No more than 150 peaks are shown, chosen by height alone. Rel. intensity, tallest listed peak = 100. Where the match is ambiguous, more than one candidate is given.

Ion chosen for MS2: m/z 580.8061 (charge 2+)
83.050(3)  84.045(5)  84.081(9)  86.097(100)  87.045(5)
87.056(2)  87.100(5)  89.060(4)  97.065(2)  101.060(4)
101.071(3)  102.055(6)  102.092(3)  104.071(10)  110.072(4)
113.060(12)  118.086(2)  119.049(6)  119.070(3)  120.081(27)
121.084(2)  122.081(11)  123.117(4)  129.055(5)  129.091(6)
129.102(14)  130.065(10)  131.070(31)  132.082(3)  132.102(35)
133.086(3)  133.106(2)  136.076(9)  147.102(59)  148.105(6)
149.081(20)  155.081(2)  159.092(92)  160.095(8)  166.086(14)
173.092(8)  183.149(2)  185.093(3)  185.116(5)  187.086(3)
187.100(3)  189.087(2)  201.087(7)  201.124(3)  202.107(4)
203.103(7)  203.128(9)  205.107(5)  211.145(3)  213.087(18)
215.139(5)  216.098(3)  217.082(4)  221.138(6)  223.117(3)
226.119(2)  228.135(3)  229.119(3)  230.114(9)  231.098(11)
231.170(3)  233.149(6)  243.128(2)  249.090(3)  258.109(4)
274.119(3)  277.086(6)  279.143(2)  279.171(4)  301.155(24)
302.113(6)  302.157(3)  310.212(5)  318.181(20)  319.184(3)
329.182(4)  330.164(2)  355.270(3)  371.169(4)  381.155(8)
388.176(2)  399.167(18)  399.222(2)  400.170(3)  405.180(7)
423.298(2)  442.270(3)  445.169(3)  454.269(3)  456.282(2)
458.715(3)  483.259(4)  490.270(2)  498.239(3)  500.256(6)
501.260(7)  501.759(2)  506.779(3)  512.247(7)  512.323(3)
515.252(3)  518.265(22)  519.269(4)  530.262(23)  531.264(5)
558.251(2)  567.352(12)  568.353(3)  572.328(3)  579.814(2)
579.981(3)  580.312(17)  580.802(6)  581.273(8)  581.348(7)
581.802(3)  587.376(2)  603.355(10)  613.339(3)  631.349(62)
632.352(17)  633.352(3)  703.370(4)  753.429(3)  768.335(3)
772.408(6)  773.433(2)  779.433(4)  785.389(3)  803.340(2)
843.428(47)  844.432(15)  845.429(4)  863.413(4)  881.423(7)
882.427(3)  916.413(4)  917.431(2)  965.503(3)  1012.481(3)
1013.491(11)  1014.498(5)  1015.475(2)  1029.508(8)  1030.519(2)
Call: M(ox)EKLIPDWL - 99%
Modified residues: oxidation on M1; Calculated mass: 1159.5947 Da; Precursor error: +2.5 ppm; Backbone bonds with an ion: 6 of 8; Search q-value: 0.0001; Precursor neutral mass: 1159.598 Da; Order taken from the database: M1-E2, P6-D7
Fragment annotation: 132.102 y1+, 318.181 y2+, 530.262 y4+, 277.086 b2+, 405.180 b3+, 518.265 b4+, 631.349 b5+, 843.428 b7+, 1029.508 b8+, 512.247 y4-H2O+, 213.087 b2-CH4SO+, 454.269 b4-CH4SO+, 500.256 b4-H2O+, 567.352 b5-CH4SO+, 613.339 b5-H2O+, 779.433 b7-CH4SO+, 965.503 b8-CH4SO+, 1012.481 b8-NH3+, 249.090 a2+, 490.270 a4+, 603.355 a5+, 580.802 precursor++, 183.149 IP-CO internal, 211.145 IP internal, 274.119 DW-CO internal, 302.113 DW internal, 355.270 KLI internal, 399.167 PDW internal, 84.045 immonium E-H2O, 84.081 immonium K-NH3, 86.097 immonium L/I, 102.055 immonium E, 159.092 immonium W, 87.100 immonium L/I isotope, 133.106 y1+ isotope, 160.095 immonium W isotope, 319.184 y2+ isotope, 400.170 PDW internal isotope, 519.269 b4+ isotope, 531.264 y4+ isotope, 568.353 b5-CH4SO+ isotope, 632.352 b5+ isotope, 633.352 b5+ 2nd isotope, 844.432 b7+ isotope, 845.429 b7+ 2nd isotope, 1030.519 b8+ isotope

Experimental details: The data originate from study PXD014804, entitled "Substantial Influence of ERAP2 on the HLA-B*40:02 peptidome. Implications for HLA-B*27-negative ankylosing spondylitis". Species sampled: Homo sapiens. The sample: strain: HMy2.C1R transfected with HLA-B*40:02; material: B lymphoblastoid cells; extract: HLA class I-bound peptides (W6/32 immunoaffinity, acid elution). Enzyme: none (no digestion step). The peptide ions were fragmented by HCD; the mass spectrometer was Q Exactive.